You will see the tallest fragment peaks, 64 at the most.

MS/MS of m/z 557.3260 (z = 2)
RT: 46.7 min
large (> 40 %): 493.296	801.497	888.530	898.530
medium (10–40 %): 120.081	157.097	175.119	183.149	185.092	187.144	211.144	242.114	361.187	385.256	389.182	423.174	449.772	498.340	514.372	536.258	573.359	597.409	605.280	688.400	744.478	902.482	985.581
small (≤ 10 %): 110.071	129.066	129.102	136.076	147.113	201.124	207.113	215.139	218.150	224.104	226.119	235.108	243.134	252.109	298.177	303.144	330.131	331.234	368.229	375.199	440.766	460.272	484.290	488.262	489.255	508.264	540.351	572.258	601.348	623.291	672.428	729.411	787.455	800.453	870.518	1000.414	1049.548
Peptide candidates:
* GAPSGFVLPIR 99%
PTMs: none
Molecular formula: C52H84N14O13
Theoretical neutral mass: 1112.6342 Da
Mass error: +2.9 ppm
Share of listed intensity explained: 57%
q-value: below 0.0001
Interpreted peaks: 120.081 immonium F | 129.066 b2 | 157.097 int PS-CO | 175.119 y1 | 183.149 int LP-CO | 185.092 int PS | 211.144 int LP | 224.104 int PSG-H2O | 226.119 b3 | 242.114 int PSG | 368.229 y3-NH3 | 385.256 y3 | 389.182 int PSGF | 484.290 y9-H2O 2+ | 493.296 y9 2+ | 498.340 y4 | 597.409 y5 | 744.478 y6 | 801.497 y7 | 870.518 y8-H2O | 888.530 y8 | 985.581 y9
Looks chimeric with: HNGNISFDDVIEIAK [z=3] - 147.113 y1 | 218.150 y2 | 252.109 b2 | 331.234 y3 | 423.174 b4 | 536.258 b5 | 573.359 y5 | 623.291 b6 | 672.428 y6 | 787.455 y7 | 902.482 y8 | 1000.414 b9 | 1049.548 y9

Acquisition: The material is from Arabidopsis thaliana. Proteins were subjected to digestion with trypsin. Which instrument and fragmentation? Orbitrap Fusion Lumos and HCD.